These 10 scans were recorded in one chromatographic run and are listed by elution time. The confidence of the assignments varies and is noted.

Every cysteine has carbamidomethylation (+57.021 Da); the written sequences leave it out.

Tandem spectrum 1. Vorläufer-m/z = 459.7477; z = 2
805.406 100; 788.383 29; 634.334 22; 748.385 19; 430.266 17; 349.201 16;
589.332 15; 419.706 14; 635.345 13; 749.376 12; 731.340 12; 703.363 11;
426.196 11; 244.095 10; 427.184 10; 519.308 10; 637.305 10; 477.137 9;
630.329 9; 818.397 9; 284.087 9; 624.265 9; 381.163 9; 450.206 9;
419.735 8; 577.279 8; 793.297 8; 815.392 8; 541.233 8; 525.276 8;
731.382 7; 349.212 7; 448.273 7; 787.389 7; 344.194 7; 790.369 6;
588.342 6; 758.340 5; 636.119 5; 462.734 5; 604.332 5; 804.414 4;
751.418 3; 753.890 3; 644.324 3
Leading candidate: unknown

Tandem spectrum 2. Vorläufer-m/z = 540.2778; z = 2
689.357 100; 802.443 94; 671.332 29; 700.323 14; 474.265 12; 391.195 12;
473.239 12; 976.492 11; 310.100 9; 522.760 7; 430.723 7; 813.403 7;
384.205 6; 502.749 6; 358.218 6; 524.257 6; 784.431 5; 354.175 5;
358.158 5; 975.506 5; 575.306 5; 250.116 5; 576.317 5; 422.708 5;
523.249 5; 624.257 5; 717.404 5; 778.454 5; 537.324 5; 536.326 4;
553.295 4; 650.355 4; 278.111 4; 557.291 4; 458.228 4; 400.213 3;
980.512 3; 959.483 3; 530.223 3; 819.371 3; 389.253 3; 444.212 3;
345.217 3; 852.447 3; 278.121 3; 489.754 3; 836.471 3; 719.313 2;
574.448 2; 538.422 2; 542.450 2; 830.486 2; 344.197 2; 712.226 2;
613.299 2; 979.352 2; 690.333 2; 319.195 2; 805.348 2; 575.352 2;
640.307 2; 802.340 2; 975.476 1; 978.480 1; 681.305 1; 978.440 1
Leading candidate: unidentified

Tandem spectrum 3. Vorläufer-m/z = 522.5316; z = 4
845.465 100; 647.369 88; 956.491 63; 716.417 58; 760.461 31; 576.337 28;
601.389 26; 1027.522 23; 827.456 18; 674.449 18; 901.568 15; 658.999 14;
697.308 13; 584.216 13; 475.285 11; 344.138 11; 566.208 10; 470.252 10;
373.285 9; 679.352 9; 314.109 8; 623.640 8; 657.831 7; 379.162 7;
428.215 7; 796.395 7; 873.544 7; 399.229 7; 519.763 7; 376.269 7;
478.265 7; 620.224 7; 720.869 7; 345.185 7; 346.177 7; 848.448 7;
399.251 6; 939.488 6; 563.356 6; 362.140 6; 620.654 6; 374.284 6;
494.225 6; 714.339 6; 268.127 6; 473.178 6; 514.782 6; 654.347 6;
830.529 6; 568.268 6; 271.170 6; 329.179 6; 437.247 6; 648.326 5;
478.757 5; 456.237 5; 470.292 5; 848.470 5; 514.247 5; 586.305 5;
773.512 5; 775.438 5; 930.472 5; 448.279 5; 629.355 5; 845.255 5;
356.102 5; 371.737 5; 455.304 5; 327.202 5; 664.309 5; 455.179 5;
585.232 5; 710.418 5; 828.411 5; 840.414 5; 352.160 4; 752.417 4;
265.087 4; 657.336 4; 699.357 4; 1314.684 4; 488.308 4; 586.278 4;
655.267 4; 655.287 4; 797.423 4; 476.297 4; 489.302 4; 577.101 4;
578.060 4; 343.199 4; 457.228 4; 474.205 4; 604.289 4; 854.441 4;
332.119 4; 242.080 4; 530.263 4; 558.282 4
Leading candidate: no reliable match

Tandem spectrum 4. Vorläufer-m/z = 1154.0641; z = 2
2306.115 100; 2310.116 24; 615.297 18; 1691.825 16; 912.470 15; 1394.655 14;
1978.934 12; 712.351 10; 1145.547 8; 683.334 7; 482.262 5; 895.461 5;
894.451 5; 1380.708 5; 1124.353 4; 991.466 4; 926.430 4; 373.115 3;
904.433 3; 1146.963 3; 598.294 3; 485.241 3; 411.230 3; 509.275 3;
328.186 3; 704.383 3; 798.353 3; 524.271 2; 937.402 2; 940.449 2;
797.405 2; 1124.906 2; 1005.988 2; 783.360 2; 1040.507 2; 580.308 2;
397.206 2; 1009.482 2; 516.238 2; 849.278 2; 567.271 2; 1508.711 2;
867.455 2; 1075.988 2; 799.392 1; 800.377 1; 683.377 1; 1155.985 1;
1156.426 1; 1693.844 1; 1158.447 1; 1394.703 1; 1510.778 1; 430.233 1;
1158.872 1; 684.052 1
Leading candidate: no peptide assigned

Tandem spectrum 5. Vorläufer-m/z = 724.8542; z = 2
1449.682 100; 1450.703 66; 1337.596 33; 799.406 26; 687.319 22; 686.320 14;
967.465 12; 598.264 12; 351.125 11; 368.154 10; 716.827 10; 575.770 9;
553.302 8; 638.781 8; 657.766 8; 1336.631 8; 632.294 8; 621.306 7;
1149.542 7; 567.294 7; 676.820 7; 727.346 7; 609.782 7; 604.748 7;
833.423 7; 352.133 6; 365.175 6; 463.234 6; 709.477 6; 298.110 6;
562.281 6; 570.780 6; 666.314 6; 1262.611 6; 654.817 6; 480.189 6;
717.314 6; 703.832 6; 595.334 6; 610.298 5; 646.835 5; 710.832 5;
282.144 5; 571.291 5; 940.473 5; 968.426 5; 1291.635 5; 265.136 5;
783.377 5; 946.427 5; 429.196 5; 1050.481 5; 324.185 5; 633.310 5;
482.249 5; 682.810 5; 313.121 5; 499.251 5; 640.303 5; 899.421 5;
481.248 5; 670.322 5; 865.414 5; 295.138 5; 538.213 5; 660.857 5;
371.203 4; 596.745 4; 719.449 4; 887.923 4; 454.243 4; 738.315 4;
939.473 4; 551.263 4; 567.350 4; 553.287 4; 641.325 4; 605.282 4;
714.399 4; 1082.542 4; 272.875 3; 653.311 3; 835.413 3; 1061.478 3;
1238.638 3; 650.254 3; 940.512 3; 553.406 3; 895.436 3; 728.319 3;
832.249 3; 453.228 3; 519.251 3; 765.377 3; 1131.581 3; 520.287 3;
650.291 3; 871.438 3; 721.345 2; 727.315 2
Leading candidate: unknown

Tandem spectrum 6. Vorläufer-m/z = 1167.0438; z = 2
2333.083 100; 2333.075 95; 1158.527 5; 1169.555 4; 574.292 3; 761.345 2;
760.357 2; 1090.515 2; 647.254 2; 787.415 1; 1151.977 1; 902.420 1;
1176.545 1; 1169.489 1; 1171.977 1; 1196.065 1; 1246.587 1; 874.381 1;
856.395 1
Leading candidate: unidentified

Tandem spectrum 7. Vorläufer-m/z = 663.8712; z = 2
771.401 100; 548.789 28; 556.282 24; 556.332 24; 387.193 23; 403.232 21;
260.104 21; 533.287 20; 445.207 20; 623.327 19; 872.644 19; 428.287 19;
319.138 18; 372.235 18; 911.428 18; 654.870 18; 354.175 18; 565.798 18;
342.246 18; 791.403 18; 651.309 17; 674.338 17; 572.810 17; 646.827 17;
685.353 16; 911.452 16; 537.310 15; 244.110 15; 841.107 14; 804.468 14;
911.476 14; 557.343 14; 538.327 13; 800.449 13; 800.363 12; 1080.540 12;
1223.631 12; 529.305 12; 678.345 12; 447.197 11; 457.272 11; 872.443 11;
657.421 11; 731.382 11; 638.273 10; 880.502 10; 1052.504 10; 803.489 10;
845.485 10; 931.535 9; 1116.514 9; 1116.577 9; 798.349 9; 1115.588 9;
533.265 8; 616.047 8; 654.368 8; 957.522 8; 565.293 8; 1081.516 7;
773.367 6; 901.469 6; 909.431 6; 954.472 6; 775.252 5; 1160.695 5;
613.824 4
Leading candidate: not identified

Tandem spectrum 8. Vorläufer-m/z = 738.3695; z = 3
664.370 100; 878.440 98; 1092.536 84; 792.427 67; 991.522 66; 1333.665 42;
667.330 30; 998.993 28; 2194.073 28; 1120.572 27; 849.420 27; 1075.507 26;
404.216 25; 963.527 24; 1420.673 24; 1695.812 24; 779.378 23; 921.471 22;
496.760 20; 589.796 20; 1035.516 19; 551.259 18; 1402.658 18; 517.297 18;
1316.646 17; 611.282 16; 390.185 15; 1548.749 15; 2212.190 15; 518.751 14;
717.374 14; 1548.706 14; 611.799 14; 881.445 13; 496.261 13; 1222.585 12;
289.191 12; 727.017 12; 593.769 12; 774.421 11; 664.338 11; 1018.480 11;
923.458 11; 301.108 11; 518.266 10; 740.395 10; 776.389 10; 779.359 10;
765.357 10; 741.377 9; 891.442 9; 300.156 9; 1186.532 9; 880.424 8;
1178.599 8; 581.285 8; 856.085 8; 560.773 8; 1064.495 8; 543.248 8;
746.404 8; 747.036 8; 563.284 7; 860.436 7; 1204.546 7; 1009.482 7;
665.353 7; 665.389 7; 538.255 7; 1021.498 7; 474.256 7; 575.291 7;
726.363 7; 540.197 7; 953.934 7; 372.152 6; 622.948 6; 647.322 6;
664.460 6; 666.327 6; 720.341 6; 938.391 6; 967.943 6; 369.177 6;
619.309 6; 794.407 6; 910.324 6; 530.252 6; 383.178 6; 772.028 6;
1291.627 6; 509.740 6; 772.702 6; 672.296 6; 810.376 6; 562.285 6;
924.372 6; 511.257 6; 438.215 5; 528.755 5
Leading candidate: no confident match
Several fragments fit a peptide of similar m/z: LGEHNIDVLEGNEQFINAAK, 3+, precursor 737.70. Ions: b3 300.156, b5 551.259, b6 664.338, b8 878.440, b9 991.522, b12 1291.627, b13 1420.673

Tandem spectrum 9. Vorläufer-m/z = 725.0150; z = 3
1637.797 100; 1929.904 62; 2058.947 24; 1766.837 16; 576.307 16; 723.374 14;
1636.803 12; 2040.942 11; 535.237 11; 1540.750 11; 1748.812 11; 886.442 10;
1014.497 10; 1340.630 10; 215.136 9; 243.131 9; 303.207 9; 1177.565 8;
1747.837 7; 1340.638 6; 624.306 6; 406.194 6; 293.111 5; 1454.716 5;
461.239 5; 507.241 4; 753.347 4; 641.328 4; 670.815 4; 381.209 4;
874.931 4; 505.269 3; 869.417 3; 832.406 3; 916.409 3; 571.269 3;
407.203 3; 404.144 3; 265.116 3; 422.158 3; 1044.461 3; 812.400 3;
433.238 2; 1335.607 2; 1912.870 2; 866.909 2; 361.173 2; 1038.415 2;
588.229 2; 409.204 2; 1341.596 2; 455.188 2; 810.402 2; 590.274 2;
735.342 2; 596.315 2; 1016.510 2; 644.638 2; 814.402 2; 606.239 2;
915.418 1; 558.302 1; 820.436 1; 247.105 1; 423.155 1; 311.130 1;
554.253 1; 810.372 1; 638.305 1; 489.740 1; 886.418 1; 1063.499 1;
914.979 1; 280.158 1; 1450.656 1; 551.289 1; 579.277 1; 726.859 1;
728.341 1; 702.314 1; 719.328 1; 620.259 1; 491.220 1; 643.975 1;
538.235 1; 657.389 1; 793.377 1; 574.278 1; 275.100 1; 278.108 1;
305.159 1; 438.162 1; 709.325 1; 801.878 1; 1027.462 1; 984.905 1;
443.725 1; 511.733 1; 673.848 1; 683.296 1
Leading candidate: not identified
Several fragments fit a peptide of similar m/z: IEYEPSIYYQYFASDKR, 3+, precursor 724.68. Ions: b3 406.194, b4 535.237, y5 576.307, b6 719.328, y6 723.374, b7 832.406, y7 886.442, y8 1014.497, y9 1177.565, y10 1340.630, y12 1540.750, y13 1637.797, y14 1766.837, y15 1929.904, y16 2058.947

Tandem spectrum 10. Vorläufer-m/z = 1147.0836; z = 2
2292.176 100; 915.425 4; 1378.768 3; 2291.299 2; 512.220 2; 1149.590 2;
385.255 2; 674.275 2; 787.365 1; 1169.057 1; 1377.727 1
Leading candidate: unassigned

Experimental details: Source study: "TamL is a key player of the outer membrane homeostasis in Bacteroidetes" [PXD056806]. This sample is of Flavobacterium johnsoniae origin. Sample details: medium: CYE medium. The proteins were cleaved with trypsin. Spectra from timsTOF Pro.